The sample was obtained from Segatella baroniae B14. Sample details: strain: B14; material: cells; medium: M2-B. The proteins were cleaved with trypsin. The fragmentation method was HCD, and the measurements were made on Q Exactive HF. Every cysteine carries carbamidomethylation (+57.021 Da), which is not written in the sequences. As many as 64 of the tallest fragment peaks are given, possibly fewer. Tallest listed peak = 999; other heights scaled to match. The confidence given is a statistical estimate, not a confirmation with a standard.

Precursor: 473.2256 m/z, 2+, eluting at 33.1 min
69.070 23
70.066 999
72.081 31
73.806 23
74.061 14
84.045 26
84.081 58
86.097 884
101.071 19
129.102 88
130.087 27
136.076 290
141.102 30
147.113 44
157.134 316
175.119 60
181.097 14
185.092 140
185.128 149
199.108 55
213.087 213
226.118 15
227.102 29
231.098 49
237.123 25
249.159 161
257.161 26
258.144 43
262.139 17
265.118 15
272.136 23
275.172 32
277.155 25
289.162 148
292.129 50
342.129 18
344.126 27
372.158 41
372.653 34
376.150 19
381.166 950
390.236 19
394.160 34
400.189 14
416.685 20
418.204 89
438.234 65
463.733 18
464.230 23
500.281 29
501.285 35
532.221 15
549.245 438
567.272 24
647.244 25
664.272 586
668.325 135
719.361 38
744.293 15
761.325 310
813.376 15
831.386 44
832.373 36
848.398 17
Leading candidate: PEDVDKDK
Certainty: fair
Precursor neutral mass: 944.437 Da
Peak identities:
m/z 70.066: imm(P)
m/z 72.081: imm(V)
m/z 84.045: imm(E-H2O)
m/z 84.081: imm(K-NH3)
m/z 129.102: y1-H2O
m/z 130.087: y1-NH3
m/z 147.113: y1
m/z 199.108: a2
m/z 227.102: b2
m/z 262.139: y2
m/z 342.129: b3
m/z 390.236: y3
m/z 719.361: y6
m/z 848.398: y7